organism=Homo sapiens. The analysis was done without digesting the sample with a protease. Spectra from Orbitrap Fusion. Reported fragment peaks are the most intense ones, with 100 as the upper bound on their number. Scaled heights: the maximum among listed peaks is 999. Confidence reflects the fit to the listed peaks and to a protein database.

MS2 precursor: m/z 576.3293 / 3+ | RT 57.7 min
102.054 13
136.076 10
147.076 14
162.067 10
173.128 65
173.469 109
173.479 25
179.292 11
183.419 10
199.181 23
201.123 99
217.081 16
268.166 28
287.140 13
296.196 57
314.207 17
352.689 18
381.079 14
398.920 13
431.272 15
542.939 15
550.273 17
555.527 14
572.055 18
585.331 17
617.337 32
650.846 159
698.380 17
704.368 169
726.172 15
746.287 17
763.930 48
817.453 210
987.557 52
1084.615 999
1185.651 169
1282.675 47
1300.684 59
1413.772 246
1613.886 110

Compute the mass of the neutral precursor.
Using (m/z − 1.00728) × 3, the mass is 1725.966 Da.

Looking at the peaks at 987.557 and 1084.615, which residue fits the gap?
Gap of 97.058 observed, consistent with residue mass 97.053 for proline (P).

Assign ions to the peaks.
431.272: y(3) +KQR
617.337: y(5) +GE
704.368: y(6) +S
352.689: y(6) 2+
817.453: y(7) +L
987.557: y(9) +GI
1084.615: y(10) +P
1185.651: y(11) +T
1300.684: y(12) +D
650.846: y(12) 2+
1413.772: y(13) +I
763.930: y(14) 2+ +I
1613.886: y(15) +S
201.123: b(2) +IS
314.207: b(3) +I
1282.675: y(12)-H2O
698.380: y(13)-H2O 2+
296.196: b(3)-H2O
173.128: a(2)
217.081: internal DT
268.166: internal PGI
102.054: E immonium

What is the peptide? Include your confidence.
ISIIDTPGILSGEKQR, probability 99%